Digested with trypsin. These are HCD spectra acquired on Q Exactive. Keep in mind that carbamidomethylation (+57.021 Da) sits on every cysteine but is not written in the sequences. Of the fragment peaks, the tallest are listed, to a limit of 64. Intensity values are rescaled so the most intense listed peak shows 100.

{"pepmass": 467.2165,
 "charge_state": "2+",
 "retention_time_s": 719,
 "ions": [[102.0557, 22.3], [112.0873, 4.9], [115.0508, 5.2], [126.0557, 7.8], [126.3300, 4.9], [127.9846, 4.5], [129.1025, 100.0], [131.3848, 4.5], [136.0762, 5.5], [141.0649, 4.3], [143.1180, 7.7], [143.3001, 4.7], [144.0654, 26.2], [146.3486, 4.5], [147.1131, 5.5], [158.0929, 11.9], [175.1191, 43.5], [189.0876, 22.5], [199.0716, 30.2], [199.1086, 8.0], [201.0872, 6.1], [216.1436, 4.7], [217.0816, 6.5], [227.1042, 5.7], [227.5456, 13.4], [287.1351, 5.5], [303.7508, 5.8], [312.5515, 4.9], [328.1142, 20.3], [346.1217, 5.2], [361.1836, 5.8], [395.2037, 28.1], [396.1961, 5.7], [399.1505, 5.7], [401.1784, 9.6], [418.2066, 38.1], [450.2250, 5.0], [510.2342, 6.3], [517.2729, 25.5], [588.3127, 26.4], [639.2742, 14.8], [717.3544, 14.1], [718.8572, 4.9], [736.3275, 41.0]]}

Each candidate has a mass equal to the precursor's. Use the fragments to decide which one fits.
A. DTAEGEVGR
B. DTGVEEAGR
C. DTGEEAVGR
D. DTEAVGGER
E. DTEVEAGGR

D.

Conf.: high
Assigned peaks: {"175.1191": "y1+ +R", "361.1836": "y3+ +GE", "418.2066": "y4+ +G", "517.2729": "y5+ +V", "588.3127": "y6+ +A", "717.3544": "y7+ +E", "217.0816": "b2+ +DT", "346.1217": "b3+ +E", "158.0929": "y1-NH3+", "287.1351": "y2-NH3+", "401.1784": "y4-NH3+", "199.0716": "b2-H2O+", "328.1142": "b3-H2O+", "399.1505": "b4-H2O+", "189.0876": "a2+", "115.0508": "int(GG)", "201.0872": "int(EA)", "102.0557": "imm E", "112.0873": "imm R-NH3"}